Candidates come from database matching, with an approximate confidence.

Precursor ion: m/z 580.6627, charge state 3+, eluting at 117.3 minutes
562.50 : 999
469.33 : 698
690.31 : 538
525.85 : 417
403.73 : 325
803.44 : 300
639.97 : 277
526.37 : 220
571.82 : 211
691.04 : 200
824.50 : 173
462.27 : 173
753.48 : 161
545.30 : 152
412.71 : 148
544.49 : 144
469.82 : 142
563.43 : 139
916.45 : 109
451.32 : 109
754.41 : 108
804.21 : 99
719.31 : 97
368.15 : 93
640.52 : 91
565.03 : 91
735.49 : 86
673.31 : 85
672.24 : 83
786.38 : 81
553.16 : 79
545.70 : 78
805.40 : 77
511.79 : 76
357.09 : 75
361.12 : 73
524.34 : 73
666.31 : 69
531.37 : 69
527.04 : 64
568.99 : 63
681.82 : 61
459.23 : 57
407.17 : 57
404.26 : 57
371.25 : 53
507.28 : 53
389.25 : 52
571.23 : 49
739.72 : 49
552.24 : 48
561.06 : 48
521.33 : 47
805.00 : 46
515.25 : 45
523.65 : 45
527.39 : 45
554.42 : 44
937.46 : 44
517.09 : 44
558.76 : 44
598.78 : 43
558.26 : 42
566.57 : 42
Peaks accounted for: y3 = 361.12; y4 = 462.27; b6^2 = 469.33; b7^2 = 525.85; y5-NH3 = 558.26; b9^2 = 639.97; y6-NH3 = 673.31; y6 = 690.31; b4-H2O = 735.49; b4 = 753.48; y7-NH3 = 786.38; y7 = 803.44; b5 = 824.50; y8 = 916.45
Hits:
1. [TMTpro]-TFISALLDITDNL, very strong, 99%
Error: -0.9 ppm
Share of listed intensity explained: 38%
Protein match: NAD-specific glutamate dehydrogenase, large form (KY5_3163c, A0A291Q8Z4)
Protein's organism: Streptomyces formicae
Neutral mass: 1738.966 Da

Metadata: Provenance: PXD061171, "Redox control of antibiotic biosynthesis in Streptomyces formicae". The sample was obtained from Streptomyces formicae. The sample: material: whole-cell biomass; medium: SFM agar; time: 5 days growth. The sample was digested using trypsin. Fragmentation by CID; spectra measured on Orbitrap Eclipse. Fragment masses are of low resolution, good to about 0.5 m/z.